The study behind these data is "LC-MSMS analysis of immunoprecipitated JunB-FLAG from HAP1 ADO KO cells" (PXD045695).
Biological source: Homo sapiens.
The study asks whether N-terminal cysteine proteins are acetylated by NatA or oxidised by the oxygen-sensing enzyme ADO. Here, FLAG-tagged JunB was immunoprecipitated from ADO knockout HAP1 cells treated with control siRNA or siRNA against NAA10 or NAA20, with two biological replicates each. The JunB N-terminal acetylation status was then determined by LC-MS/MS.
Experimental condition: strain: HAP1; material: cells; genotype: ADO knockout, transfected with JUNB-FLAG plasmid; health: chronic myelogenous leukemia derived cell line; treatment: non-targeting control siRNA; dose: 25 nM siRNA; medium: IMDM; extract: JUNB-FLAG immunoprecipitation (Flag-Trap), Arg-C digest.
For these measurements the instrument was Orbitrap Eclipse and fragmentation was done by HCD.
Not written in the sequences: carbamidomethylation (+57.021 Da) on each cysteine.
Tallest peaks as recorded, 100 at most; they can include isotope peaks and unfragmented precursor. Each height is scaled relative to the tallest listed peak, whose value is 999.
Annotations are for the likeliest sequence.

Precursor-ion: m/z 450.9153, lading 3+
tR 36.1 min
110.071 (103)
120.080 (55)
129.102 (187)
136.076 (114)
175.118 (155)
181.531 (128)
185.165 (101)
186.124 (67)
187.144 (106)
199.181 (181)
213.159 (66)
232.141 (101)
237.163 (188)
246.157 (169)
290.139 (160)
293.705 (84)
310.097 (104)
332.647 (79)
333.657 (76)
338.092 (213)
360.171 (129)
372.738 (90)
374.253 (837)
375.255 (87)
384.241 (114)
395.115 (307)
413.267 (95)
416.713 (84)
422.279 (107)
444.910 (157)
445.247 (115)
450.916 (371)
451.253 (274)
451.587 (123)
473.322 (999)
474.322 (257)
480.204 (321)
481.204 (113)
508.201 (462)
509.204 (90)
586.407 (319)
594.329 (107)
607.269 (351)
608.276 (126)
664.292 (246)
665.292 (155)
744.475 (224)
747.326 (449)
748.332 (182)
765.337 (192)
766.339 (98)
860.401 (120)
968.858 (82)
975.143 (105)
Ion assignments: 175.118 -> y1 +R, 246.157 -> y2 +A, 374.253 -> y3 +K, 473.322 -> y4 +V, 237.163 -> y4++, 586.407 -> y5 +L, 293.705 -> y5++, 765.337 -> b6, 747.326 -> b6-H2O, 860.401 -> b7-H2O, 444.910 -> parent-H2O+++, 450.916 -> parent+++, 185.165 -> int. LV-CO, 213.159 -> int. LV, 136.076 -> Imm-Y, 375.255 -> y3 13C, 445.247 -> parent-H2O+++ 13C, 451.253 -> parent+++ 13C, 451.587 -> parent+++ 13C2, 474.322 -> y4 13C, 748.332 -> b6-H2O 13C, 766.339 -> b6 13C
Best hit: TYLEEELVKAR
ID confidence: 0.95
Lower-ranked matches: none found
Precursor mass error: +3.7 ppm
Species: Homo sapiens
Observed mass: 1349.724 Da
Order taken from the database: T1-E6